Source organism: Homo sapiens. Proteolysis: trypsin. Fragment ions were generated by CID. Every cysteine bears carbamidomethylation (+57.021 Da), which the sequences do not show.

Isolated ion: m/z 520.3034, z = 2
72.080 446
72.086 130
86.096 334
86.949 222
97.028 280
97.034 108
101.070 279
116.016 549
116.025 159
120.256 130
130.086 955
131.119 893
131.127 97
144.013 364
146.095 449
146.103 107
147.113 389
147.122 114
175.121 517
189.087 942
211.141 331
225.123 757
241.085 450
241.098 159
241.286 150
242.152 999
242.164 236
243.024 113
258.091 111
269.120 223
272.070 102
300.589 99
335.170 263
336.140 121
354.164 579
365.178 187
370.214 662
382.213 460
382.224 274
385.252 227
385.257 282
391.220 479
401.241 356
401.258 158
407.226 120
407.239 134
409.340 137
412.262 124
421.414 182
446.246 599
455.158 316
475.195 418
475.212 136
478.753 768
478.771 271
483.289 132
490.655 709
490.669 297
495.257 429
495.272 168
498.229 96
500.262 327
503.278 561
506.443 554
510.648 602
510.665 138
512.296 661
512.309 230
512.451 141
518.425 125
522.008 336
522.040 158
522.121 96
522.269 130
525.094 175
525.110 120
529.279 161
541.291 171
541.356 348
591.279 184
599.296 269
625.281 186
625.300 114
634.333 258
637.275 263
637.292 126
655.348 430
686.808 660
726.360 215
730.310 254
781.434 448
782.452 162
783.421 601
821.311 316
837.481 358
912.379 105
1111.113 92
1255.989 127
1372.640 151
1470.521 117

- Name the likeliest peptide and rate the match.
  1) LQQERPIR	0.95

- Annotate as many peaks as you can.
  86.096 = Imm-L/I, 101.070 = Imm-Q, 175.121 = y1, 225.123 = b2-NH3, 242.152 = b2, 370.214 = b3, 385.257 = y3, 391.220 = y6-NH3++, 541.356 = y4, 655.348 = b5, 781.434 = y6-NH3